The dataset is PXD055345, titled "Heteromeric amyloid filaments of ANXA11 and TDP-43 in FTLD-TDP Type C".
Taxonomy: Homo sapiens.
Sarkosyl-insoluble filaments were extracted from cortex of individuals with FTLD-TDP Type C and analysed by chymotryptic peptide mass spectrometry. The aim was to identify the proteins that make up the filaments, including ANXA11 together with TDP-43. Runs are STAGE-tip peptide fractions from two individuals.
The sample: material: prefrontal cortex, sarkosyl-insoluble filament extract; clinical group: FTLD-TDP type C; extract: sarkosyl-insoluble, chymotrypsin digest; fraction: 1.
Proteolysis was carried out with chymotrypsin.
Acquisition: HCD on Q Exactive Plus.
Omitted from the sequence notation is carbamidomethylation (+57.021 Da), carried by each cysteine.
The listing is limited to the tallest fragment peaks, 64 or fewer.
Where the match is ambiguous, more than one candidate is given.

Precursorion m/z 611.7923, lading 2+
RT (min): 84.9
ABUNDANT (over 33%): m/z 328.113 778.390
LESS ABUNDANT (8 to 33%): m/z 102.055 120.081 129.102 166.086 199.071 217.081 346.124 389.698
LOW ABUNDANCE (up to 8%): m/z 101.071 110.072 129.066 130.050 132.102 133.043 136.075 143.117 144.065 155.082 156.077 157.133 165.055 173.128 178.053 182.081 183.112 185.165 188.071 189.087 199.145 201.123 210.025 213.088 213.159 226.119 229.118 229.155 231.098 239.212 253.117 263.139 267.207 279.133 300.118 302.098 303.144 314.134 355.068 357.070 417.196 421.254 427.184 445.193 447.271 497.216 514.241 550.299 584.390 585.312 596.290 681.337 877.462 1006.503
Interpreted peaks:
| m/z | ion |
|---|---|
| 778.390 | y6 |
| 328.113 | b3-H2O |
| 346.124 | b3 |
| 199.071 | b2-H2O |
| 120.081 | imm. F |
| 389.698 | y6^2+ |
| 217.081 | b2 |
| 102.055 | imm. E |
| 166.086 | y1 |
| 877.462 | y7 |
| 201.123 | internal-EV-CO |
| 189.087 | a2 |
| 514.241 | internal-PMER |
| 681.337 | y5 |
| 445.193 | b4 |
| 1006.503 | y8 |
| 229.118 | internal-EV |
| 421.254 | y3 |
| 427.184 | b4-H2O |
| 550.299 | y4 |
| 417.196 | a4 |
| 231.098 | internal-TE |
| 213.088 | internal-TE-H2O |
Likeliest peptide: DTEVPMERVF - 0.99
Modifications: none
Monoisotopic mass: 1221.5700 Da
Share of listed intensity explained: 74%
Bond coverage: 7 of 9
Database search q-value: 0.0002
Measured neutral mass: 1221.570 Da
Residues whose order the peaks leave open: D1-T2, R8-V9